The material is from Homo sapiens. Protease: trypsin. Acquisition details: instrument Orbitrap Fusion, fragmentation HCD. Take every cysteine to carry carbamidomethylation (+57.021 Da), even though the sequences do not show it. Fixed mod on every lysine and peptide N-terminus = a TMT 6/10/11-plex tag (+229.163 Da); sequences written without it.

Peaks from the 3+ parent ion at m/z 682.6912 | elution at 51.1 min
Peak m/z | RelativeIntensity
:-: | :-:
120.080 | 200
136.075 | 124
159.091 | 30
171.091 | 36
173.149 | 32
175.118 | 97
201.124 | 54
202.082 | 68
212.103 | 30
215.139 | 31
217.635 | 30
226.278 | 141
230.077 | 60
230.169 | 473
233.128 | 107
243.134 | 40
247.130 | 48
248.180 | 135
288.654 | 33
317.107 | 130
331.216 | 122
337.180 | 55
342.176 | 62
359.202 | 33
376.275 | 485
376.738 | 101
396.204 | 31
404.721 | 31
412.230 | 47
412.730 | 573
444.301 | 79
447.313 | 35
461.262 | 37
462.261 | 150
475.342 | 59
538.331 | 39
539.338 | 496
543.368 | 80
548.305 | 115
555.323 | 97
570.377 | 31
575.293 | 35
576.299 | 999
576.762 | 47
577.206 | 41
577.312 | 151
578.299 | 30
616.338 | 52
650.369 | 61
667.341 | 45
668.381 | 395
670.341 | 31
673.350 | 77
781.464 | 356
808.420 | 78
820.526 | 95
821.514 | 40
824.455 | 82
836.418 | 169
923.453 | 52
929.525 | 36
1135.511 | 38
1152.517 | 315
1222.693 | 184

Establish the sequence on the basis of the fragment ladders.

The precursor ion (m/z 682.6912, charge 3+) has a neutral mass of 2045.052 Da.

y series from the C-terminal end, starting value H2O + H+ (19.018):
y1 376.275: +357.257 = K(+229.16)
y2 539.338: +163.063 = Y
y3 668.381: +129.043 = E
y4 781.464: +113.083 = L/I
Taking the last y ion from MH+ leaves 1264.60 = an open gap

b series, N-terminal end first, starting from the mass of a proton (1.007):
b1 331.216: +330.209 = T with the terminal +229.16
b2 462.261: +131.045 = M
b3 576.299: +114.038 = N
b4 673.350: +97.051 = P
b5 836.418: +163.068 = Y
b6 923.453: +87.035 = S
b8 1152.517: +229.064 = a gap that could be D + N

b 1152.517 plus y 781.464 differs from the neutral mass plus two protons by 113.09 = L/I

Result: TMNPYS<229.064>LLEYK, incomplete where a mass is shown. Each L may be isoleucine.

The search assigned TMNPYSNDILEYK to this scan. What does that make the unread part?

The gap of 229.064 is ND, calculated 229.070.
The whole peptide comes to 2045.055 Da, against 2045.052 measured.

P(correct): 0.99
Fragment matches: b3 at 576.30 | y2 at 539.34 | y1 at 376.28 | whole tag at 230.17 | y3 at 668.38 | y4 at 781.46 | b8 at 1152.52 | b5 at 836.42 | b2 at 462.26 | internal-SND at 317.11 | Imm-Y at 136.08 | b1 at 331.22 | a3 at 548.31 | a5 at 808.42 | b4 at 673.35 | internal-SN at 202.08 | y3-H2O at 650.37 | internal-ND at 230.08 | b6 at 923.45 | internal-LE at 243.13 | internal-LE-CO at 215.14 | internal-NP at 212.10